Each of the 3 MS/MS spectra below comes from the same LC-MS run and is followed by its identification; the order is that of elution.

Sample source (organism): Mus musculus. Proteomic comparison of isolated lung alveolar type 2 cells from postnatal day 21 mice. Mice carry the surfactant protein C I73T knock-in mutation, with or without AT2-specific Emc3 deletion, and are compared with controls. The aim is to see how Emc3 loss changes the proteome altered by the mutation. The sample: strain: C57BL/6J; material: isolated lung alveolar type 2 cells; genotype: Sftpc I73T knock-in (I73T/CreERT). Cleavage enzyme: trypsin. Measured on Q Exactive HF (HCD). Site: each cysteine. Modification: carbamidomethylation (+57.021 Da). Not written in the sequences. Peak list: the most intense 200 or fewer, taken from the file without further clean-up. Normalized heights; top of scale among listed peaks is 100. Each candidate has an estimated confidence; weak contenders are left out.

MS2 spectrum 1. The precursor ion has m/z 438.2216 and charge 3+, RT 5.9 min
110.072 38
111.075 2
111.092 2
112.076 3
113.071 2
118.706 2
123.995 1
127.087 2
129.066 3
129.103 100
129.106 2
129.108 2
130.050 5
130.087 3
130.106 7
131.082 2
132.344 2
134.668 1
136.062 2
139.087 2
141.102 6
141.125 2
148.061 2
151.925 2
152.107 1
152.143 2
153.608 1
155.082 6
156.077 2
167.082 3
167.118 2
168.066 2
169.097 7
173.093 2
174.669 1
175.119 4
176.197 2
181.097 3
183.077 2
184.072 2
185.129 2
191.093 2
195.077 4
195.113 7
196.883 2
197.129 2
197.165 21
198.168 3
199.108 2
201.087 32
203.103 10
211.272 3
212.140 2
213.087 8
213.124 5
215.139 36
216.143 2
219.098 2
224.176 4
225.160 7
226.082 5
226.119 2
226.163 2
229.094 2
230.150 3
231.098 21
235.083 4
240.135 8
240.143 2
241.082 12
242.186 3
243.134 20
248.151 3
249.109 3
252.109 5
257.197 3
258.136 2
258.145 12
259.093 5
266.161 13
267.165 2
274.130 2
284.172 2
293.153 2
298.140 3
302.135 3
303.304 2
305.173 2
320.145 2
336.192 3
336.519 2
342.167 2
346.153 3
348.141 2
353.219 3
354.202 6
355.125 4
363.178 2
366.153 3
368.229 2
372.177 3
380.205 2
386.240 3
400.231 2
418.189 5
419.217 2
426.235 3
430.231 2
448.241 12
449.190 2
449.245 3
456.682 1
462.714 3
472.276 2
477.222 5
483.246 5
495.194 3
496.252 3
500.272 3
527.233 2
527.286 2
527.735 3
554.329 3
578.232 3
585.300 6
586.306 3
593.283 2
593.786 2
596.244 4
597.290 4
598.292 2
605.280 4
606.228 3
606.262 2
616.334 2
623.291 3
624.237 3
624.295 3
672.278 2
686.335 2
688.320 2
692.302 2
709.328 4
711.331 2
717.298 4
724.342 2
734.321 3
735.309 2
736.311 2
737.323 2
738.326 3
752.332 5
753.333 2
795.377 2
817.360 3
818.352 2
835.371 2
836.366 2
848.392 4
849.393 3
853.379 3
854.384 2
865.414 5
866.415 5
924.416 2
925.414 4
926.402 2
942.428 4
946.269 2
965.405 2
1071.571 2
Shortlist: {"KLEENNHKTEA": "very high, 99%"}
Explained peaks: 110.07: immonium H; 201.09: y2-H2O; 448.24: y4; 225.16: b2-NH3; 585.30: y5; 354.20: b3-NH3; 866.42: b7+i; 483.25: b4-NH3; 865.41: b7; 597.29: b5-NH3; 848.39: b7-NH3; 942.43: y8; 224.18: b2-H2O; 353.22: b3-H2O; 849.39: b7-NH3+i; 500.27: b4; 242.19: b2; 496.25: internal-HKTE; 302.14: y3-H2O; 449.25: y4+i; 372.18: internal-LEE; 586.31: y5+i; 495.19: internal-ENNH; 462.71: y8-H2O(2+); 366.15: internal-NNH; 711.33: b6-NH3; 219.10: y2; 320.15: y3; 293.15: y5(2+); 924.42: y8-H2O; 111.08: immonium H+i; 598.29: b5-NH3+i; 430.23: y4-H2O; 795.38: y7-H2O; 226.16: b2-NH3+i; 380.21: internal-NHK; 472.28: a4; 527.23: y9-H2O(2+)

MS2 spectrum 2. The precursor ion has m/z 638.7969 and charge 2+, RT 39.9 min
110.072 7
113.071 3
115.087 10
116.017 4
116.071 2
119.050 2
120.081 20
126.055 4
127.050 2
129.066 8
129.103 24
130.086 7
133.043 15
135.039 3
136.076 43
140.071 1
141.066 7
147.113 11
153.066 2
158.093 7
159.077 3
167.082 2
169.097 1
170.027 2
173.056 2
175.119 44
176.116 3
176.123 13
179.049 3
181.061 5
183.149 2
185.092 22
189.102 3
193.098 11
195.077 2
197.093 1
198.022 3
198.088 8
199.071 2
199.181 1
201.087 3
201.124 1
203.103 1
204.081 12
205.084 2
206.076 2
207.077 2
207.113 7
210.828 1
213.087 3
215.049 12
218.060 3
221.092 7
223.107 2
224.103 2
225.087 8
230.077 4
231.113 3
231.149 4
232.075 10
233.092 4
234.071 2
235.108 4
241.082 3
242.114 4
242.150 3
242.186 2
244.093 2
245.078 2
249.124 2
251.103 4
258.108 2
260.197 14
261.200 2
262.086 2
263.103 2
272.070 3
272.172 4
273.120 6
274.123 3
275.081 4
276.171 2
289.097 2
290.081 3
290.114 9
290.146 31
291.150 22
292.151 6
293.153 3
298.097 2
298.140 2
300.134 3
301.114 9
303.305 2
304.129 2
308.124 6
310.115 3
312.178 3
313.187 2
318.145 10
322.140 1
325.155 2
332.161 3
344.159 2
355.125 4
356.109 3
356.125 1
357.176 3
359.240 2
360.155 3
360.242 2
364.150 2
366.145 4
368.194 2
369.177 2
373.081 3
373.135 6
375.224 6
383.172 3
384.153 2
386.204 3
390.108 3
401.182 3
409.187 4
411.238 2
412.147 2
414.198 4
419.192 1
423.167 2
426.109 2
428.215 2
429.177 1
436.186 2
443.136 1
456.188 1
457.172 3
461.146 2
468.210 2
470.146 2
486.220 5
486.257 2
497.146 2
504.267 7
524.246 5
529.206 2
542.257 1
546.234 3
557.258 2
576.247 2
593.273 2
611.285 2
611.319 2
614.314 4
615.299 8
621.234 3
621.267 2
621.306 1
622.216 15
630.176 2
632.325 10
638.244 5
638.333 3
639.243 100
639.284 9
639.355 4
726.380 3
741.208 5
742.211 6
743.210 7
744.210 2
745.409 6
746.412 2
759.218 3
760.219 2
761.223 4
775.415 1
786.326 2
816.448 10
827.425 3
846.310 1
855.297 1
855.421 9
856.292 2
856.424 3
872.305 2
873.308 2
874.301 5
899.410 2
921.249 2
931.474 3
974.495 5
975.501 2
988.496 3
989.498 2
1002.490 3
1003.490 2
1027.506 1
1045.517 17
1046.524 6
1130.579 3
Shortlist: {"ACGGDAIQEDLK": "very high, 99%"}
Explained peaks: 129.10: y1-H2O; 1045.52: y10; 133.04: immonium C(cam); 260.20: y2; 204.08: a2; 147.11: y1; 816.45: y7; 632.33: y5; 232.08: b2; 615.30: y5-NH3; 504.27: y4; 130.09: y1-NH3; 745.41: y6; 375.22: y3; 1046.52: y10+i; 614.31: y5-H2O; 988.50: y9; 931.47: y8; 461.15: b5; 746.41: y6+i; 486.26: y4-H2O; 242.19: y2-H2O; 989.50: y9+i; 205.08: a2+i; 289.10: b3; 261.20: y2+i; 443.14: b5-H2O; 1027.51: y10-H2O

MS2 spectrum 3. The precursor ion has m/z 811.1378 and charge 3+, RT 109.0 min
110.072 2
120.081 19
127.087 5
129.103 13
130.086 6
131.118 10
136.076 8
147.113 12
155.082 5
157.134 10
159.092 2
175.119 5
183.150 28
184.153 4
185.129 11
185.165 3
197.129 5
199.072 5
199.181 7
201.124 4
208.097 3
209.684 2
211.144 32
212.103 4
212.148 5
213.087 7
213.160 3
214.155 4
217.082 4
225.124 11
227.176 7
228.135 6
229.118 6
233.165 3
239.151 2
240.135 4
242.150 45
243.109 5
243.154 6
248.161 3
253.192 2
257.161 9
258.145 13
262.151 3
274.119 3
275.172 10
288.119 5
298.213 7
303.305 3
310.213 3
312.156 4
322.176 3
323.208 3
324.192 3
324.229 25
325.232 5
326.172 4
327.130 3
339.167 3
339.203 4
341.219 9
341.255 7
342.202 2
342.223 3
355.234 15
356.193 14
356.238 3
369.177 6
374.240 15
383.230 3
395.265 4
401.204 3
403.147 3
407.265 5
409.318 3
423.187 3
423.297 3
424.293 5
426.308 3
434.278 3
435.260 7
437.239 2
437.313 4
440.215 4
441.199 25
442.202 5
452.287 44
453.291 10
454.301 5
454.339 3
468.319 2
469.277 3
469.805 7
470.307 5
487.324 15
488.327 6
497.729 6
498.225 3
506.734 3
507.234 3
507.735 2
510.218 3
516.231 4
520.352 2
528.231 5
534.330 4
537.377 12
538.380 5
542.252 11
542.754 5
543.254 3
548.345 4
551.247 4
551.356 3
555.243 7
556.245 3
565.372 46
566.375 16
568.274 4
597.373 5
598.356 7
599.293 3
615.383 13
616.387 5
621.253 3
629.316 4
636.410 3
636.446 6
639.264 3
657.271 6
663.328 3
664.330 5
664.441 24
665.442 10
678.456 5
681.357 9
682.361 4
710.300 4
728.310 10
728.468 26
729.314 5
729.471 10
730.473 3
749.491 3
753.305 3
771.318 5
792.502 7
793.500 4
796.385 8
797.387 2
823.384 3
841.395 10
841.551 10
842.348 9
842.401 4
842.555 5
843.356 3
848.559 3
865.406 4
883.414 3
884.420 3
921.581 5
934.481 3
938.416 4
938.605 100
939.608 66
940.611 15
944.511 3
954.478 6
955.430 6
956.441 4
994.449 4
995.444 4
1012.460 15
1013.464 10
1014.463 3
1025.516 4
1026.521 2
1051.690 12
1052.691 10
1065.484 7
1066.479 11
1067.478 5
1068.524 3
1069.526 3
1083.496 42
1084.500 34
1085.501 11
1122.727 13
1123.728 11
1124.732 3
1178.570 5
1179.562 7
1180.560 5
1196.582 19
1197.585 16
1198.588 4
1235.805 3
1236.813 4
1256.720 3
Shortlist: {"LQNPDLDSEALLALPLLQLVQK": "very high, 99%"}
Explained peaks: 938.61: y8; 939.61: y8+i; 565.37: internal-PLLQL; 242.15: b2; 452.29: internal-PLLQ; 1083.50: b10; 1084.50: b10+i; 211.14: internal-LP; 183.15: internal-LP-CO; 728.47: y6; 441.20: internal-PDLD; 324.23: internal-LPL; 664.44: internal-PLLQLV; 1196.58: b11; 566.38: internal-PLLQL+i; 1197.59: b11+i; 487.32: y4; 940.61: y8+2i; 355.23: internal-LLQ; 1012.46: b9; 374.24: y3; 356.19: b3; 258.15: y2-NH3; 615.38: y5; 1122.73: y10; 129.10: y1-H2O; 1051.69: y9; 147.11: y1; 1123.73: y10+i; 1085.50: b10+2i; 1066.48: b10-NH3; 185.13: internal-AL; 225.12: b2-NH3; 157.13: internal-AL-CO; 841.55: y7; 453.29: internal-PLLQ+i; 665.44: internal-PLLQLV+i; 729.47: y6+i; 1052.69: y9+i; 275.17: y2; 1013.46: b9+i; 257.16: y2-H2O; 681.36: b6; 341.22: internal-QLV; 796.39: b7; 213.09: internal-PD; 1179.56: b11-NH3; 199.18: internal-LL-CO; 227.18: internal-LL; 298.21: internal-ALL; 1065.48: b10-H2O; 598.36: y5-NH3; 469.81: y8(2+); 229.12: internal-DL; 130.09: y1-NH3; 657.27: internal-PDLDSE; 243.15: b2+i; 228.14: internal-VQ; 488.33: y4+i; 1178.57: b11-H2O; 842.56: y7+i; 454.30: internal-LQLV; 616.39: y5+i; 199.07: internal-SE-H2O; 442.20: internal-PDLD+i; 243.11: internal-QN; 325.23: internal-LPL+i; 1180.56: b11-NH3+i; 212.15: internal-LP+i; 664.33: b6-NH3; 1067.48: b10-NH3+i; 470.31: y8(2+)+i; 921.58: y8-NH3; 528.23: internal-PDLDS; 288.12: internal-SEA; 212.10: internal-NP; 995.44: b9-H2O+i; 201.12: internal-DL-CO; 568.27: b5; 440.22: internal-NPDL; 214.16: a2; 994.45: b9-H2O; 865.41: b8-H2O; 326.17: internal-PDL; 1198.59: b11+2i; 395.27: internal-LALP; 217.08: internal-SE; 184.15: internal-LP-CO+i; 682.36: b6+i; 437.31: internal-LPLL; 551.25: b5-NH3; 339.17: b3-NH3; 469.28: internal-QLVQ; 213.16: internal-LV; 356.24: internal-LLQ+i; 403.15: internal-DSEA; 1014.46: b9+2i; 401.20: internal-SEAL; 185.17: internal-LV-CO; 883.41: b8; 342.22: internal-QLV+i; 1235.81: y11; 1124.73: y10+2i; 327.13: internal-NPD; 730.47: y6+2i; 797.39: b7+i; 468.32: internal-LLQL